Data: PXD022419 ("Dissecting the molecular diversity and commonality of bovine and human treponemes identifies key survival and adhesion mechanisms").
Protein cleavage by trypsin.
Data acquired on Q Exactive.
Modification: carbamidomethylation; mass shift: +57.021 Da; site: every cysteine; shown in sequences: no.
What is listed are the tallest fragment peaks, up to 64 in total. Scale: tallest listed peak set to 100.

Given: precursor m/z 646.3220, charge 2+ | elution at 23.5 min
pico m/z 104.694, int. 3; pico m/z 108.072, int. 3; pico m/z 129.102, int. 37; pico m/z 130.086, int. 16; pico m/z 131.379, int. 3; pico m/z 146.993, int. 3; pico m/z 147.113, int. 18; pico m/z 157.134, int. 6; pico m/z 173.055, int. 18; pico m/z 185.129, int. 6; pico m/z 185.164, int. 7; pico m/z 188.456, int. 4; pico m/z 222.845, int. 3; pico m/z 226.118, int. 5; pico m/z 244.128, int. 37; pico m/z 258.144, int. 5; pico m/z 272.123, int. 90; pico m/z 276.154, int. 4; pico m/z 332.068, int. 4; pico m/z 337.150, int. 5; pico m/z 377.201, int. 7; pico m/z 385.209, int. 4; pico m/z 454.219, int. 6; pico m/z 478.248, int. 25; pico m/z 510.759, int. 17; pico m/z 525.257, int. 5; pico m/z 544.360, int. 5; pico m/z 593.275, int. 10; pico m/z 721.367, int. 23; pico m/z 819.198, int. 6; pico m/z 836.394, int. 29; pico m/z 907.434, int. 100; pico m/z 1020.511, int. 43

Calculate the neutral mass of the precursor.
From (m/z − 1.00728) × 2 we get 1290.629 Da.

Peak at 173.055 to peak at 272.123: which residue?
Taking the difference yields 99.068, in agreement with valine (V), residue mass 99.068.

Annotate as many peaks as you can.
y1-H2O = 129.10, y1-NH3 = 130.09, y1 = 147.11, int. IA-CO = 157.13, b2 = 173.06, int. IA = 185.13, a3 = 244.13, y2-H2O = 258.14, b3 = 272.12, y2 = 276.15, y3 = 377.20, b4 = 385.21, y8^2 = 454.22, y4 = 478.25, y9^2 = 510.76, y5 = 593.28, y6 = 721.37, y7 = 836.39, y8 = 907.43, y9 = 1020.51

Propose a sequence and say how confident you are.
DGVIADKDTTEK (0.99)